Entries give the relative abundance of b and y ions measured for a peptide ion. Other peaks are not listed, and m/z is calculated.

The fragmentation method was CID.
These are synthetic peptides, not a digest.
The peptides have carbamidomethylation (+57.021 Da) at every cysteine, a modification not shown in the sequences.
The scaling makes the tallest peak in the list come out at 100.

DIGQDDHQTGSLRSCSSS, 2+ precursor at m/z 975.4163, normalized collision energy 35
414.1983;2 b4
527.1766;2 y5
529.2253;4 b5
644.2522;2 b6
653.7939;6 y12(2+)
683.2777;13 y6
711.3073;8 y13(2+)
712.3317;5 b13(2+)
755.8477;3 b14(2+)
768.8208;7 y14(2+)
781.3111;17 b7
796.3618;13 y7
832.8501;2 y15(2+)
835.8630;8 b15(2+)
861.3608;41 y16(2+)
879.3790;10 b16(2+)
883.3938;9 y8
909.3697;44 b8
917.9028;100 y17(2+)
922.8950;22 b17(2+)
940.4153;30 y9
1010.4174;9 b9
1041.4629;42 y10
1067.4388;5 b10
1154.4708;4 b11
1169.5215;26 y11
1267.5549;4 b12
1306.5804;26 y12
1421.6074;13 y13
1423.6560;6 b13
1536.6343;6 y14

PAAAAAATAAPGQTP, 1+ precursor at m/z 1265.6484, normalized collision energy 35
382.2085;3 b5
453.2456;8 b6
499.2511;15 y5
524.2827;7 b7
570.2882;10 y6
625.3304;12 b8
641.3253;1 y7
696.3675;21 b9
742.3730;4 y8
767.4046;100 b10
813.4101;1 y9
864.4574;3 b11
921.4789;3 b12
1049.5375;33 b13
1150.5851;96 b14

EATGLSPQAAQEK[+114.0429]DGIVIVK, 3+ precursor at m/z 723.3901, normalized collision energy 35
302.1347;1 b3
359.2653;3 y3
458.3337;3 y4
472.2402;4 b5
493.3057;5 y8(2+)
557.8270;4 y9(2+)
559.2722;2 b6
621.8563;5 y10(2+)
628.4392;5 y6
657.3748;41 y11(2+)
692.8934;7 y12(2+)
713.3521;1 b13(2+)
743.4662;5 y7
770.8655;2 b14(2+)
799.3763;3 b15(2+)
805.4490;69 y14(2+)
848.9650;100 y15(2+)
905.5071;18 y16(2+)
934.0178;12 y17(2+)
984.5416;26 y18(2+)
985.6041;8 y8
1011.5287;2 b19(2+)
1020.0602;1 y19(2+)

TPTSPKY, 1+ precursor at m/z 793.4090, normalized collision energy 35
310.1761;19 y2
387.1874;23 b4
407.2289;100 y3
484.2402;8 b5
494.2609;42 y4
595.3086;39 y5
612.3351;80 b6
692.3614;15 y6

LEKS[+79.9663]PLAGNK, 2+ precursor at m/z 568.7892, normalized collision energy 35
243.1339;13 b2
261.1557;6 y2
300.1792;3 y6(2+)
318.1772;20 y3
371.2289;20 b3
374.6857;9 b6(2+)
383.6784;2 y7(2+)
389.2143;22 y4
410.2042;2 b7(2+)
438.7150;1 b8(2+)
447.7259;100 y8(2+)
495.7364;3 b9(2+)
502.2984;14 y5
512.2472;10 y9(2+)
538.2272;12 b4
599.3511;71 y6
635.2800;3 b5
748.3641;14 b6
766.3495;18 y7
819.4012;12 b7
876.4227;7 b8
894.4445;31 y8
990.4656;9 b9
1023.4871;3 y9

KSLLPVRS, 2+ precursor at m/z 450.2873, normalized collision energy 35
216.1343;6 b2
329.2183;6 b3
361.2194;2 y3
386.2398;3 y7(2+)
397.7660;36 b7(2+)
442.3024;33 b4
458.2722;65 y4
539.3552;3 b5
571.3562;24 y5
638.4236;3 b6
684.4403;38 y6
771.4723;100 y7
794.5247;5 b7

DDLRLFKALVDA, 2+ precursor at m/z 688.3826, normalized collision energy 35
304.1503;1 y3
480.2691;4 b8(2+)
488.2715;2 y5
500.2463;3 b4
536.8111;4 b9(2+)
573.3557;100 y10(2+)
586.3453;11 b10(2+)
613.3304;5 b5
616.3665;4 y6
630.8691;13 y11(2+)
643.8588;19 b11(2+)
760.3988;20 b6
876.5189;1 y8
888.4938;9 b7
959.5309;4 b8
1072.6150;6 b9

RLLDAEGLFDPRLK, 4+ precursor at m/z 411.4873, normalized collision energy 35
130.6021;2 y2(2+)
249.6554;2 b4(2+)
257.1790;74 y4(2+)
270.1924;5 b2
285.1739;9 b5(2+)
296.8482;1 y7(3+)
314.6925;2 y5(2+)
315.8554;9 y8(3+)
349.6952;29 b6(2+)
358.8696;7 y9(3+)
378.2060;7 b7(2+)
382.5486;8 y10(3+)
383.2765;42 b3
388.2267;34 y6(2+)
420.8909;3 y11(3+)
434.7480;11 b8(2+)
444.7687;14 y7(2+)
458.5856;1 y12(3+)
473.2794;100 y8(2+)
496.2803;3 y13(3+)
498.3035;18 b4
499.6122;6 b13(3+)
508.2822;3 b9(2+)
513.3508;2 y4
537.8007;17 y9(2+)
565.7957;24 b10(2+)
569.3406;21 b5
573.3193;7 y10(2+)
630.8328;3 y11(2+)
698.3832;3 b6
755.4046;3 b7
868.4887;3 b8

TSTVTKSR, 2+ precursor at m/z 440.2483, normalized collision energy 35
175.1190;7 y1
189.0870;10 b2
246.1505;2 y4(2+)
262.1510;17 y2
290.1347;4 b3
295.6847;7 y5(2+)
346.2085;100 y6(2+)
353.1925;4 b7(2+)
389.2031;35 b4
390.2459;28 y3
490.2508;4 b5
491.2936;82 y4
590.3621;43 y5
618.3457;1 b6
691.4097;38 y6
705.3777;2 b7
778.4418;2 y7